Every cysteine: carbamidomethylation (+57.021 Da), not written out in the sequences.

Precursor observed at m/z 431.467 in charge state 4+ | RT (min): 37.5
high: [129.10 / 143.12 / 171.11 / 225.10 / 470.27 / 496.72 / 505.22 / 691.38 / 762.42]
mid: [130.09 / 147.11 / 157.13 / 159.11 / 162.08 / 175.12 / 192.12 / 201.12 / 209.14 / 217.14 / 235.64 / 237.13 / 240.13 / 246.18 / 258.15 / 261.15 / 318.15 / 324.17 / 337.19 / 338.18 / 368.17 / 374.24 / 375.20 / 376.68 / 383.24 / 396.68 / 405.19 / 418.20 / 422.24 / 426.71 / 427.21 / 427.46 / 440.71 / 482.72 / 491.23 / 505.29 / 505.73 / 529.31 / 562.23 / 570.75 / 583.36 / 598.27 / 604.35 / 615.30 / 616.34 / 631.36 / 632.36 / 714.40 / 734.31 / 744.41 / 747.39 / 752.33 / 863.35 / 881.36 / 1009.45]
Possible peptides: {"KEELDHGAEMLSHVK": 0.99}
Elemental formula: C73H119N21O25S
Share of listed intensity explained: 40%
Bonds covered: 11 of 14
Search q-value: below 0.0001
Neutral mass: 1721.839 Da
Order not fixed by the main ion series: K1-E2, E3-D5
What each peak is: y4 470.27 | b9-NH3²⁺ 496.72 | y1-H2O 129.10 | int SHV 324.17 | y5 583.36 | b8²⁺ 440.71 | precursor-NH3⁴⁺ 427.21 | y3 383.24 | y1 147.11 | y2 246.18 | b7-NH3²⁺ 396.68 | precursor-NH3⁴⁺ isotope 427.46 | b10²⁺ 570.75 | b7²⁺ 405.19 | int LSH 338.18 | y1-NH3 130.09 | b2-H2O 240.13 | b10-NH3²⁺ 562.23 | y4²⁺ 235.64 | y6 714.40 | b5 615.30 | y3²⁺ 192.12 | b6²⁺ 376.68 | b9 1009.45 | b2 258.15 | b5-NH3 598.27 | b6-NH3²⁺ 368.17

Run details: Organism of origin: Methylocystis hydrogenophila. Conditions of this sample: strain: SC2; material: cells. The proteins were cleaved with trypsin. Which instrument? Q Exactive.